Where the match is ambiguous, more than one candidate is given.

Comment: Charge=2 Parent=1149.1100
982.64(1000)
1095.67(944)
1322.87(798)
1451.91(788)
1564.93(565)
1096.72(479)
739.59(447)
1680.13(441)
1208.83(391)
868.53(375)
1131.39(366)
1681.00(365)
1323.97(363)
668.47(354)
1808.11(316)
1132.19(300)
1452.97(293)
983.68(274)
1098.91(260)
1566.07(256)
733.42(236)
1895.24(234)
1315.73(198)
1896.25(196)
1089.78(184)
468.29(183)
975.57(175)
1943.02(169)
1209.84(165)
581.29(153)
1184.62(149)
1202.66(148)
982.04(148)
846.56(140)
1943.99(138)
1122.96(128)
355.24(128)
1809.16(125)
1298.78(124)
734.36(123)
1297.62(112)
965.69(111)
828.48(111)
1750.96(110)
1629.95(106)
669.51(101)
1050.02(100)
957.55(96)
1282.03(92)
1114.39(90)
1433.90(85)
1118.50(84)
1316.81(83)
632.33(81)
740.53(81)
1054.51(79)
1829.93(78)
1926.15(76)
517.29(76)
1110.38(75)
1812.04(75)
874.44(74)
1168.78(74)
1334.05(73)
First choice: TPGFSGADLENLLNEASLIAVR[+10.0083] (99%)
PTMs: a heavy SILAC label on R22
Molecular formula: C94[13C]6H163N23[15N]4O34
Monoisotopic mass: 2296.1938 Da
Precursor mass error: +5.0 ppm
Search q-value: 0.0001
Neutral mass: 2296.205 Da
Residues whose order the peaks leave open: G3-F4, S17-L18, A20-R22
Explained peaks:
  355.24 y3
  468.29 y4
  668.47 y6
  739.59 y7
  868.53 y8
  982.64 y9
  1095.67 y10
  1208.83 y11
  1322.87 y12
  1451.91 y13
  1564.93 y14
  1680.13 y15
  1750.96 y16
  1808.11 y17
  1895.24 y18
  1050.02 y20++
  1098.91 y21++
  733.42 b8
  846.56 b9
  975.57 b10
  1202.66 b12
  1315.73 b13
  1629.95 b16
  1829.93 b18
  1943.02 b19
  965.69 y9-NH3
  1433.90 y13-H2O
  828.48 b9-H2O
  957.55 b10-H2O
  1184.62 b12-H2O
  1298.78 b13-NH3
  1812.04 b18-H2O
  1926.15 b19-NH3
  1089.78 y21-H2O++ or b11
  669.51 y6 M+1
  734.36 b8 M+1
  740.53 y7 M+1
  983.68 y9 M+1
  1096.72 y10 M+1
  1209.84 y11 M+1
  1316.81 b13 M+1
  1323.97 y12 M+1
  1452.97 y13 M+1
  1566.07 y14 M+1
  1681.00 y15 M+1
  1809.16 y17 M+1
  1896.25 y18 M+1
  1943.99 b19 M+1

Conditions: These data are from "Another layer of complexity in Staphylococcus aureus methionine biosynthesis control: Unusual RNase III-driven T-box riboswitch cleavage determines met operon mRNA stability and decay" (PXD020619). Organism(s): Staphylococcus aureus subsp. aureus str. Newman. For digestion, trypsin was used. Fragmentation = CID. Fragments were measured at unit resolution, so match them within 0.5 m/z.